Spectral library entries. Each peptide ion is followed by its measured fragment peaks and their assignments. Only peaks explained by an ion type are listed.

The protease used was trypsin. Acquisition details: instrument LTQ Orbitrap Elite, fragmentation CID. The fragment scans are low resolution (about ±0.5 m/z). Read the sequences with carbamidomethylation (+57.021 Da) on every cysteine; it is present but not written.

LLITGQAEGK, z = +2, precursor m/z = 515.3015
199.17 34 a2
204.10 5 y2
227.13 46 b2
295.18 5 y6++
333.31 2 y3
340.17 11 b3
393.29 9 y8-H2O++
402.17 19 y8++
404.27 5 y4
423.21 4 b4-H2O
441.28 10 b4
442.35 1 b4 isotope
449.81 3 y9-H2O++
532.27 4 y5
589.26 36 y6
590.30 5 y6 isotope
690.33 81 y7
691.35 11 y7 isotope
697.38 2 b7
785.33 5 y8-H2O
803.41 100 y8
804.43 19 y8 isotope
826.50 3 b8
916.49 3 y9
Match confidence: 99%

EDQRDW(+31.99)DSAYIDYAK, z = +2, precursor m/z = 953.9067
381.27 20 y3
496.29 12 y4
497.35 5 y4 isotope
609.46 9 y5
644.40 12 b5
772.28 14 y6
823.24 53 y13-H2O++
832.17 100 y13++
843.49 4 y7
844.41 12 b6-H2O
845.53 5 b6-H2O isotope
862.41 27 b6
863.40 13 b6 isotope
889.84 14 y14++
959.40 9 b7-H2O
977.43 18 b7
978.39 9 b7 isotope
1045.65 20 y9
1117.52 4 b9-H2O
1135.52 9 b9
1245.64 6 y10-H2O
1263.65 8 y10
1264.56 5 y10 isotope
1298.62 11 b10
1299.56 4 b10 isotope
1383.71 6 a11
1509.64 6 b12-NH3
1526.65 18 b12
1527.85 14 b12 isotope
Match confidence: 90%

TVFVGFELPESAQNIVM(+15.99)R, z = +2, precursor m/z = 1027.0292
322.23 1 y2
534.23 2 y4
633.49 4 b6-H2O
634.40 1 b6-H2O isotope
648.40 5 y5
762.38 12 b7-H2O
776.44 10 y6
777.61 1 y6 isotope
780.29 4 b7
847.51 4 y7
848.47 2 y7 isotope
853.61 4 y15++
875.41 22 b8-H2O
876.43 4 b8-H2O isotope
893.49 10 b8
894.58 2 b8 isotope
927.03 12 y16++
934.51 6 y8
1119.65 1 b10
1142.68 2 y10-H2O
1160.59 100 y10
1161.65 14 y10 isotope
1273.67 18 y11
1274.57 5 y11 isotope
1402.83 7 y12
1403.86 2 y12 isotope
1519.80 1 b14
1606.90 5 y14
1607.96 2 y14 isotope
1732.02 3 b16
Match confidence: 99%